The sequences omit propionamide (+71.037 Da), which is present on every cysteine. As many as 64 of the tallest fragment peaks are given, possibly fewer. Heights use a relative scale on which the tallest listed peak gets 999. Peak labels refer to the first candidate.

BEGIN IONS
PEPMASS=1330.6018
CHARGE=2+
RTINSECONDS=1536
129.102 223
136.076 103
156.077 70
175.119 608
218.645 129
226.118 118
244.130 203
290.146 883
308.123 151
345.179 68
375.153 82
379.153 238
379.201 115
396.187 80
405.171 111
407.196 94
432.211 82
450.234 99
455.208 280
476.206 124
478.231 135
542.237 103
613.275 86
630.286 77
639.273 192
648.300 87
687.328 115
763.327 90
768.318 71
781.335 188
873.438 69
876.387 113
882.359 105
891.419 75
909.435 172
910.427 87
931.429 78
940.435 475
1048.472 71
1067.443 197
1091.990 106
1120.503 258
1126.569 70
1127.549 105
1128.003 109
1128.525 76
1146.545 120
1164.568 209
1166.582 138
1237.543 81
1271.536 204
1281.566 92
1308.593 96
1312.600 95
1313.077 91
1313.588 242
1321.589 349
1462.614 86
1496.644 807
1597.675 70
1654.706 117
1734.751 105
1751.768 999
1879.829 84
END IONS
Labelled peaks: 136.076 is imm. Y | 175.119 is y1 | 226.118 is b3-H2O | 244.130 is b3 | 290.146 is y2 | 308.123 is int SGY | 345.179 is int TDK | 375.153 is int ASTD | 379.201 is a4 | 405.171 is y3 | 407.196 is b4 | 432.211 is int STDK | 450.234 is a5 | 476.206 is y4 | 478.231 is b5 | 639.273 is y5 | 648.300 is b7-H2O | 763.327 is b8-H2O | 768.318 is y6 | 781.335 is b8 | 876.387 is y16++ | 882.359 is y7 | 891.419 is b9-H2O | 909.435 is b9 | 931.429 is y17-H2O++ | 940.435 is y17++ | 1048.472 is y19++ | 1067.443 is y9 | 1091.990 is y20++ | 1128.525 is b22++ | 1146.545 is b12-H2O | 1164.568 is b12 | 1237.543 is y23++ | 1271.536 is y11 | 1321.589 is prec-H2O++ | 1496.644 is y13 | 1597.675 is y14 | 1654.706 is y15 | 1734.751 is y16-NH3 | 1751.768 is y16
Peptide candidates:
1. VSGYASTDKPGTPQGFGQNEYADDR | almost certain
Chemical formula: C113H166N32O43 | Monoisotopic mass: 2659.1787 Da | Precursor error: +3.9 ppm | Cleavages seen: 19 of 24 | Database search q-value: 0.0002 | Order not fixed by the main ion series: V1-S2, T7-D8, P13-Q14, G15-F16, G17-Q18

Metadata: Enzyme: trypsin. Acquired on Q Exactive.